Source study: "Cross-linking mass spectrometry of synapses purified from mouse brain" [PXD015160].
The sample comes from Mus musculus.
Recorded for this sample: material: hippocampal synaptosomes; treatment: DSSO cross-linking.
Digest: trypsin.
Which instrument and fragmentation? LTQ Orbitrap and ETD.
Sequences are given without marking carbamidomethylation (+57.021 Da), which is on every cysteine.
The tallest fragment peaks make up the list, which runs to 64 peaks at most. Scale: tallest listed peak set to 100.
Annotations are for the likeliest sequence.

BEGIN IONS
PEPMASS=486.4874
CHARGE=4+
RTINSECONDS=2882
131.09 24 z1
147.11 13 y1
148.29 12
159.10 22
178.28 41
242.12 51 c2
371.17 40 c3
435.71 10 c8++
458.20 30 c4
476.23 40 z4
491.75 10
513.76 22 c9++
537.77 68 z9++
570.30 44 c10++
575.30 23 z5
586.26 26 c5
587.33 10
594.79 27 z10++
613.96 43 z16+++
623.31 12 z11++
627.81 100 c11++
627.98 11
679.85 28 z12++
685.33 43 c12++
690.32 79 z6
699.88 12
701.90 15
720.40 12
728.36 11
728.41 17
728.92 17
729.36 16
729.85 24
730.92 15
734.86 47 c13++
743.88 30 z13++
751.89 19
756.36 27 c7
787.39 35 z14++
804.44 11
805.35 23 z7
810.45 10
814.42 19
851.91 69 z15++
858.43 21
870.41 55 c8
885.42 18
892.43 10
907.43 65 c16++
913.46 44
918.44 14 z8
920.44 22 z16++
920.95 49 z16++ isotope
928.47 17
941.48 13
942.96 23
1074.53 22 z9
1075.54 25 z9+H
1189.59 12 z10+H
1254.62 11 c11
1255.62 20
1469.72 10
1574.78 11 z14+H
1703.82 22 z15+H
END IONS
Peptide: SHESQLGNRIDDVTPM[Oxidation]K
Match probability: 99%
Formula: C79H131N25O30S
Precursor error: -0.5 ppm
Bonds covered: 14 of 16
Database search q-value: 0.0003
Protein match: Kinase suppressor of Ras 1 (Ksr1, Q61097)
Protein's organism: Mus musculus
Precursor neutral mass: 1941.920 Da
Order taken from the database: T14-M16